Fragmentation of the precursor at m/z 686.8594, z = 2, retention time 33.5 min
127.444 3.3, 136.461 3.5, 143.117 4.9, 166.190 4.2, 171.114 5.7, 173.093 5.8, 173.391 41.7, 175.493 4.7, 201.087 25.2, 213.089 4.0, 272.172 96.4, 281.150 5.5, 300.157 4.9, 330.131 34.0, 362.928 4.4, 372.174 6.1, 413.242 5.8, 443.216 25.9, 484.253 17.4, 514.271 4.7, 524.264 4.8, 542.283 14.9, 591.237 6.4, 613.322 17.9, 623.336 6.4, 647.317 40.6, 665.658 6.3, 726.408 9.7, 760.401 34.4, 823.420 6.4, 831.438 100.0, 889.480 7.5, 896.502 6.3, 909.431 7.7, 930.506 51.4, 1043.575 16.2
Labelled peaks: y2 at 272.172, y4 at 484.253, y5 at 647.317, y6 at 760.401, y7 at 831.438, y8 at 930.506, b2 at 201.087, b3 at 330.131, b4 at 443.216, b5 at 542.283, b6 at 613.322, b7 at 726.408, a2 at 173.093, internal VA-CO at 143.117, internal VA at 171.114, internal PD at 213.089, internal ELVA at 413.242
Candidates:
1) AEELVALYPDPR [high]
Elemental formula: C62H97N15O20; Calculated mass: 1371.7034 Da; Error: +0.6 ppm; Explained intensity: 77%; Backbone bonds with an ion: 8 of 11; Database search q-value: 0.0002; Observed mass: 1371.704 Da

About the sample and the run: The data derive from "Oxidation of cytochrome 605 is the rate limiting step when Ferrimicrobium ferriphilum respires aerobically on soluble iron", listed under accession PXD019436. Organism of origin: Ferrimicrobium acidiphilum DSM 19497. Sample details: run type: fraction series; strain: DSM 19497; material: cells; fraction: basic reverse phase fraction 07. Protease for the digest: trypsin. Acquisition: HCD on Orbitrap Fusion.